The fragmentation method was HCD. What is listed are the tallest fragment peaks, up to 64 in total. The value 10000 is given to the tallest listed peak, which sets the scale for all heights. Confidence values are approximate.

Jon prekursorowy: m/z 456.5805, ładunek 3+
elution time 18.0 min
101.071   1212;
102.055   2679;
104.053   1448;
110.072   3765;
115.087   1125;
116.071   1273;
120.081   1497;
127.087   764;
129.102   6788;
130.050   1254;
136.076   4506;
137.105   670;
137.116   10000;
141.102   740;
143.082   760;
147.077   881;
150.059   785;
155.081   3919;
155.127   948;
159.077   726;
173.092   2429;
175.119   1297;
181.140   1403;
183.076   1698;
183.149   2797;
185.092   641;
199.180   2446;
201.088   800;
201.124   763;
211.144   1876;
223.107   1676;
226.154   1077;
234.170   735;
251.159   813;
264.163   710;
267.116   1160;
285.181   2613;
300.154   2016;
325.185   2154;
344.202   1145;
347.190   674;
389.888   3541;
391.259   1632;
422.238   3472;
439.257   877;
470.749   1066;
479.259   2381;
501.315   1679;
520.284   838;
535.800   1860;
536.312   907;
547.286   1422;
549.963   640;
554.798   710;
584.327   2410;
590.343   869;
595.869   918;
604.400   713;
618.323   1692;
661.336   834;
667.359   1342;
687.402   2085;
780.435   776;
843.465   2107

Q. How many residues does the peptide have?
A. 12 amino acid residues.

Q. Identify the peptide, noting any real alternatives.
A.
1) EAPLNPKAN(+0.98)REK (99%)

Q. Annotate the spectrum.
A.
| m/z | ion |
|---|---|
| 547.286 | y4 |
| 618.323 | y5 |
| 843.465 | y7 |
| 422.238 | y7(2+) |
| 479.259 | y8(2+) |
| 535.800 | y9(2+) |
| 584.327 | y10(2+) |
| 389.888 | y10(3+) |
| 201.088 | b2 |
| 129.102 | y1-H2O |
| 470.749 | y8-NH3(2+) |
| 183.076 | b2-H2O |
| 102.055 | a1 |
| 173.092 | a2 |
| 325.185 | internal PLN |